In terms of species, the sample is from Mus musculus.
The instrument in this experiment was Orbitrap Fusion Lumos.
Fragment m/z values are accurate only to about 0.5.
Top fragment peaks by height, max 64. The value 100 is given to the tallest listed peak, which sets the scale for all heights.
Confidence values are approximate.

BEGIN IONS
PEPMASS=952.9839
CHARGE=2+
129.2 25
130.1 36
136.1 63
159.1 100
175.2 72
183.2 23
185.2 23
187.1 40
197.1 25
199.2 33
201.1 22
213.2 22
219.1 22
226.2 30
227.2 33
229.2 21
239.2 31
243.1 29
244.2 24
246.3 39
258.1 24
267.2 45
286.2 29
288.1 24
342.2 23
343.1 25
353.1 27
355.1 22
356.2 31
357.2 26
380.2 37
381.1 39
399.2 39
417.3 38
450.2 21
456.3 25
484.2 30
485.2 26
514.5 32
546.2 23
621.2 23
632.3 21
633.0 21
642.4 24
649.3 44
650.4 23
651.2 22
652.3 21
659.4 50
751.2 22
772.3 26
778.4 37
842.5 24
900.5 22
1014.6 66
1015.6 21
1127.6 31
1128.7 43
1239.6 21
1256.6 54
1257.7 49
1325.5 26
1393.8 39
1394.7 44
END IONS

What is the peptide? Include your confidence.
(-17.03)-QTWIHEINQILENQR (0.99)

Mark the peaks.
159.1 = immonium W; 175.2 = y1; 185.2 = a2; 213.2 = b2; 286.2 = y2-NH3; 381.1 = b3-H2O; 399.2 = b3; 417.3 = y3; 484.2 = a4; 546.2 = y4; 632.3 = b5-NH3; 642.4 = y5-NH3; 649.3 = b5; 650.4 = b5 iso1; 659.4 = y5; 778.4 = b6; 900.5 = y7; 1014.6 = y8; 1015.6 = y8 iso1; 1127.6 = y9; 1239.6 = y10-NH3; 1256.6 = y10; 1257.7 = y10 iso1; 1393.8 = y11

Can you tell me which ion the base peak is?
What appears at m/z 159.1 is immonium W, namely the immonium ion of tryptophan.

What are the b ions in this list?
b2, b3, b5 and b6.